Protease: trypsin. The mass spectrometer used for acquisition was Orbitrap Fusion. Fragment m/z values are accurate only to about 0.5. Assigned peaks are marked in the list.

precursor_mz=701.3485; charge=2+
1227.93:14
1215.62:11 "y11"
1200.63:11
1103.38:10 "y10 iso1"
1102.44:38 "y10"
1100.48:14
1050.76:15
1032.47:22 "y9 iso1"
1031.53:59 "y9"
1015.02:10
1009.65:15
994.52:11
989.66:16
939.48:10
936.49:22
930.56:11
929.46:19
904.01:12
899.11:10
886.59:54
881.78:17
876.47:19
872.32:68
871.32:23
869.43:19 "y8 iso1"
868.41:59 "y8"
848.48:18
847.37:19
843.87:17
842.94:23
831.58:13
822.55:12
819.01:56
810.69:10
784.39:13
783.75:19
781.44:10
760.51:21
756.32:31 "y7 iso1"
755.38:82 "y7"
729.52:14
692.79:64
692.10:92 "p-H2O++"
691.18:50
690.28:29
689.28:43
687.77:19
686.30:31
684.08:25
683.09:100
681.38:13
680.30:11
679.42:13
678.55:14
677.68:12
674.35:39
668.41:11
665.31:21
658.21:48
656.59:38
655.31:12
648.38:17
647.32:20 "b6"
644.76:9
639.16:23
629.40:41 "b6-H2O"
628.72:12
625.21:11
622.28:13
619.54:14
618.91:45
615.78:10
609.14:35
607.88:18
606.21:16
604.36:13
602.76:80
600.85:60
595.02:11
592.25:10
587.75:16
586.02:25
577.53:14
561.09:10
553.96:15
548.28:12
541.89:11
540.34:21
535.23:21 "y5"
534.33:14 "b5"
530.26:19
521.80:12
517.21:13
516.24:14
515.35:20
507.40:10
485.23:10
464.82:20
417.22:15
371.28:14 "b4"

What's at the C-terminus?
That is lysine (K).

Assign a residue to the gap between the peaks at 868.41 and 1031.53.
gap=163.12; residue=tyrosine (Y); residue mass=163.06

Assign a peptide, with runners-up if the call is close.
VSIAYLGYGSDEK (high, 99%)

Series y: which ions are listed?
y5, y7, y8, y9, y10 and y11.

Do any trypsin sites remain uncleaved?
Missed cleavages: none.